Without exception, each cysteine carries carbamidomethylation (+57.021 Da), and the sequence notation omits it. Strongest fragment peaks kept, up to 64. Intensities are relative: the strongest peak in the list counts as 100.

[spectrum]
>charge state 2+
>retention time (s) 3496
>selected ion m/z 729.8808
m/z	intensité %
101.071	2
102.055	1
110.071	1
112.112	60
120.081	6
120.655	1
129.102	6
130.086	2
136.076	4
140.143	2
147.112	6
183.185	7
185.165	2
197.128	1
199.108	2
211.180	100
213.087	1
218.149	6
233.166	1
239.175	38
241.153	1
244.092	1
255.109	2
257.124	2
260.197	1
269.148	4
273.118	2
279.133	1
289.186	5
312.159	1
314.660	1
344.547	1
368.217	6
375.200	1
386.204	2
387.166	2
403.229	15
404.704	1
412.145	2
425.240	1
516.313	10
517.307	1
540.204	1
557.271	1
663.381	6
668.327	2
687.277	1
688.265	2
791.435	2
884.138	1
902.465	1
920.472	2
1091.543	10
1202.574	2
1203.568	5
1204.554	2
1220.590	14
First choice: (+26.02)-VLEGNEQFINAAK
Confidence: 80%
Next best: another sequence or form - 20%
Peaks accounted for: y1 +K (147.112), y2 +A (218.149), y3 +A (289.186), y4 +N (403.229), y5 +I (516.313), y6 +F (663.381), y7 +Q (791.435), y8 +E (920.472), y10 +GN (1091.543), y11 +E (1220.590), b2 +(+26.02)-VL (239.175), b3 +E (368.217), b4 +G (425.240), b6 +NE (668.327), y1-18 (129.102), y1-17 (130.086), y4-17 (386.204), y8-18 (902.465), y11-18 (1202.574), y11-17 (1203.568), a2 (211.180), int. NE (244.092), int. NAA (257.124), int. FIN (375.200), Imm-Q (101.071), Imm-E (102.055), Imm-F (120.081)

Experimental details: Digested with trypsin. MS instrument: Q Exactive.